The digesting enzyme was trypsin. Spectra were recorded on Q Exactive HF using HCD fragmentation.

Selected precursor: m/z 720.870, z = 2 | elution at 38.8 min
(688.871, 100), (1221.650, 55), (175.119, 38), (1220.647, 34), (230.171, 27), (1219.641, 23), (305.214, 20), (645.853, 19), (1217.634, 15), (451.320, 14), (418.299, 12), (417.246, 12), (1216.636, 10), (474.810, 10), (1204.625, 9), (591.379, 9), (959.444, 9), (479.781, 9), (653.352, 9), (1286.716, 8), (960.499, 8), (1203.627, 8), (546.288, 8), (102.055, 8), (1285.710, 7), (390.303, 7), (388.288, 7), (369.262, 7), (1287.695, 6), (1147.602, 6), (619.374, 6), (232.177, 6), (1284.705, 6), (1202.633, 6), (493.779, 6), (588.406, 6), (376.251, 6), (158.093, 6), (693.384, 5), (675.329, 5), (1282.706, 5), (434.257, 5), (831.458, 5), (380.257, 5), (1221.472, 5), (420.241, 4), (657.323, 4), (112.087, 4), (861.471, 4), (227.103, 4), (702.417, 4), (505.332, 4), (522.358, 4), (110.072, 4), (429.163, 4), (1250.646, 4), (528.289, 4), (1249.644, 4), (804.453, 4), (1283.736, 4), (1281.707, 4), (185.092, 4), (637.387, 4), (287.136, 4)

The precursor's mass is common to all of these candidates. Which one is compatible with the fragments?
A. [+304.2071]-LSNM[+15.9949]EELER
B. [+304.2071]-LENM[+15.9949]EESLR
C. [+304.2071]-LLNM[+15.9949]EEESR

A. The counts of b and y ions that match are 7 for A, 2 for B and 2 for C.

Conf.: 0.99
Fragment assignments: 102.06 is imm E, 112.09 is imm R-NH3, 158.09 is y1-NH3, 175.12 is y1, 287.14 is y2-NH3, 305.21 is cleaved tag, 390.30 is a1, 417.25 is y3, 418.30 is b1, 505.33 is b2, 546.29 is y4, 591.38 is a3, 619.37 is b3, 657.32 is y5-H2O, 675.33 is y5, 688.87 is precursor-CH4SO^2, 702.42 is b4-CH4SO, 831.46 is b5-CH4SO, 959.44 is y8-CH4SO, 960.50 is b6-CH4SO